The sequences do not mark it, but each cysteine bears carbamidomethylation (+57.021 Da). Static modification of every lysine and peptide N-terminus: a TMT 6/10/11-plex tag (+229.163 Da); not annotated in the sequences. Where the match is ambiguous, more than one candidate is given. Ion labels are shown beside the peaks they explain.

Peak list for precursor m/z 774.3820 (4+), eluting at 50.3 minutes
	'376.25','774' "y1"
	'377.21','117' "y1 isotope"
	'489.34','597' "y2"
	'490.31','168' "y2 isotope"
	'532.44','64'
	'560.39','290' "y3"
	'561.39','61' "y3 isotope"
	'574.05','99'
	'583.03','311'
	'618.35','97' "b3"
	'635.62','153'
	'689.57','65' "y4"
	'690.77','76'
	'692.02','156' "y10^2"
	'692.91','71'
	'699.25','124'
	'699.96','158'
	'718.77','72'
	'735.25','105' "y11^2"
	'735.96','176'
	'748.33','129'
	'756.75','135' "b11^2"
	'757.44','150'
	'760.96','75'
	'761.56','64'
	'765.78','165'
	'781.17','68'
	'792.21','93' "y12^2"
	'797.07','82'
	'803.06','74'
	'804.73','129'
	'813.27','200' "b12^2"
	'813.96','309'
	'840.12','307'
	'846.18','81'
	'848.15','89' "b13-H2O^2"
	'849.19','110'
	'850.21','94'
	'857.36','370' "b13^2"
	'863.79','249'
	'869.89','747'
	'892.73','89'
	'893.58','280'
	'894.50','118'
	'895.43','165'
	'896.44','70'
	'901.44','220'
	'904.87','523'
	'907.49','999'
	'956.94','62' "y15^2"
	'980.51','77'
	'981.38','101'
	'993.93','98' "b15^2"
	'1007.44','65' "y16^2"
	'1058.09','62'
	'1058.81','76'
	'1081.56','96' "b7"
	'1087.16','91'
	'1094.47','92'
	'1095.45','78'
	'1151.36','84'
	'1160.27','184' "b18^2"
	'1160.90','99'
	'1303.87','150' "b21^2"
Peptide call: QFLDCSTTQSDLSLCEGFSEALK
Confidence in the match: almost certain, 99%
Modifications: only the fixed ones; Elemental formula: C127[13C]8H214N30[15N]2O46S2; Theoretical neutral mass: 3093.5040 Da; Error: -1.7 ppm; Share of listed intensity explained: 35%; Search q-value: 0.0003; From protein: Coiled-coil-helix-coiled-coil-helix domain-containing protein 10, mitochondrial (CHCHD10, Q8WYQ3); Organism: Homo sapiens; Precursor neutral mass: 3093.499 Da; Stretches of unproven order: Q1-L3, D4-T7, Q9-D11, L14-C15, E16-F18

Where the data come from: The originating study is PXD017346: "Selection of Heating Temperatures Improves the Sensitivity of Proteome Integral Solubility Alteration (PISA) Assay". Sampled organism(s): Homo sapiens. Recorded for this sample: material: cell line lysate. Cleavage enzyme: trypsin. The peptide ions were fragmented by CID; the mass spectrometer was Orbitrap Fusion. Fragment tolerance: 0.5 m/z.